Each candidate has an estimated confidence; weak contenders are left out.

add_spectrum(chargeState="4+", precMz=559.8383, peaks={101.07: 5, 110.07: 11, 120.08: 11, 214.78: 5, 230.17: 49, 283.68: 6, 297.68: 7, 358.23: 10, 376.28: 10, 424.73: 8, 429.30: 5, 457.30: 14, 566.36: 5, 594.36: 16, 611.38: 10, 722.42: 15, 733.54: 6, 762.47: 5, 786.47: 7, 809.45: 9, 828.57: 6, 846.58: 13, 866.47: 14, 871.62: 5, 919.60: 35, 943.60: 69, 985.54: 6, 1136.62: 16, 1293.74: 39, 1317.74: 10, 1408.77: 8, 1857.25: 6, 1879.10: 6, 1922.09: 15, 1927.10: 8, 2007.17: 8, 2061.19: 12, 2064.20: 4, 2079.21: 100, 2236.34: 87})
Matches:
1. [+229.1629]-QIK[+229.1629]N[+0.9840]GTTDGEK[+229.1629]K[+229.1629], 0.98
Mods: a TMT 6/10/11-plex tag on the N-terminus, a TMT 6/10/11-plex tag on K3, deamidation on N4, a TMT 6/10/11-plex tag on K11 and a TMT 6/10/11-plex tag on K12; Matched intensity: 50%; Bond coverage: 6 of 11; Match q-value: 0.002; Protein: Transcriptional regulator ATRX (ATRX, P46100); Location: 1034-1045; Species: Homo sapiens
What each peak is: 101.07 -> imm Q, 230.17 -> whole tag, 358.23 -> b1+, 376.28 -> y1+, 733.54 -> y2+, 828.57 -> b3+, 919.60 -> y4+, 943.60 -> b4+, 1293.74 -> y8+, 1317.74 -> b8+, 1408.77 -> y9+, 1879.10 -> y11+, 2236.34 -> precursor+

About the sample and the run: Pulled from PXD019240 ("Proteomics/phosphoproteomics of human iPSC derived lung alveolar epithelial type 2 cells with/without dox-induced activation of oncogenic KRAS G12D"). Sampled organism(s): Homo sapiens. The sample: strain: iPSC line with NKX2-1 GFP and SFTPC tdTomato reporters; material: iPSC-derived alveolar epithelial type 2 cells; genotype: doxycycline-inducible KRAS G12D in AAVS1; extract: whole proteome; tmt mix: doxycycline vs vehicle. Peptides were generated by digestion with trypsin. Mass spectrometer used: Q Exactive HF-X. Processing: isotope clusters collapsed and converted to charge 1; other peaks left as measured.